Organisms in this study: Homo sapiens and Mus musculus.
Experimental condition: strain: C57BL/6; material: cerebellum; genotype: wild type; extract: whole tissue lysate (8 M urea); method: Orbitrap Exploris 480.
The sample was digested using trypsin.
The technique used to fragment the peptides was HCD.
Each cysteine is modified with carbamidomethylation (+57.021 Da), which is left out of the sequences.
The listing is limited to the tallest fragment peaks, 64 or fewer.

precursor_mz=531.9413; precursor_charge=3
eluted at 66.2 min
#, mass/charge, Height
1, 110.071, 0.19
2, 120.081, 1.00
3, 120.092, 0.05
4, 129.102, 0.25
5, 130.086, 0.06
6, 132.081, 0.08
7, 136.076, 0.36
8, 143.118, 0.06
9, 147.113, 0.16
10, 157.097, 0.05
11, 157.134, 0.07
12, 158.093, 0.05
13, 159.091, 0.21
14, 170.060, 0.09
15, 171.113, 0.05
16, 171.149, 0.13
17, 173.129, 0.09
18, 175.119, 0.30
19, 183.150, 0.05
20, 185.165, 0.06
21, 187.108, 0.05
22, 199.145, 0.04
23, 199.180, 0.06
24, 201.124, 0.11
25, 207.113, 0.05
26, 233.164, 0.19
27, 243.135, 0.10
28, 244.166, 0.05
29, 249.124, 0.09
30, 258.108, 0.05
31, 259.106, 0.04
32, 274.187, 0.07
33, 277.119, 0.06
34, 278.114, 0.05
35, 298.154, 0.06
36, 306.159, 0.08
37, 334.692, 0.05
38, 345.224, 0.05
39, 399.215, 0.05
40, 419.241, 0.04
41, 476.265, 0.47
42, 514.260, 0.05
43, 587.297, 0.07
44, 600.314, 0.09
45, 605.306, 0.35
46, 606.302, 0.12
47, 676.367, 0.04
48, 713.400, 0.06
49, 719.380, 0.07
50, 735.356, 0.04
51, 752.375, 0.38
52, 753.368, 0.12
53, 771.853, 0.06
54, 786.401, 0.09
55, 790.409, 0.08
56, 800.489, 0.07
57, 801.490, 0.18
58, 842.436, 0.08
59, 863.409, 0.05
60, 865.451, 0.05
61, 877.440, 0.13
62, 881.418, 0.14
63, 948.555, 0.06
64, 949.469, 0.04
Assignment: WKVGEIEFEGLMR
Chance of being right: 0.99
PTMs: none
Molecular formula: C73H112N18O20S
Calculated mass: 1592.8021 Da
Observed mass: 1592.802 Da
Residues whose order the peaks leave open: W1-K2, V3-E5
Peak annotations:
* 120.081 = imm. F
* 129.102 = int. VG-CO
* 143.118 = int. GL-CO
* 157.097 = int. VG
* 158.093 = b2²⁺
* 159.091 = imm. W
* 171.113 = int. GL
* 175.119 = y1
* 243.135 = int. EI
* 249.124 = int. EF-CO
* 259.106 = int. EF-H2O
* 277.119 = int. EF
* 298.154 = b2-NH3
* 306.159 = y2
* 419.241 = y3
* 476.265 = y4
* 587.297 = y5-H2O
* 600.314 = b5
* 605.306 = y5
* 713.400 = b6
* 735.356 = y6-NH3
* 752.375 = y6
* 842.436 = b7
* 863.409 = y7-H2O
* 881.418 = y7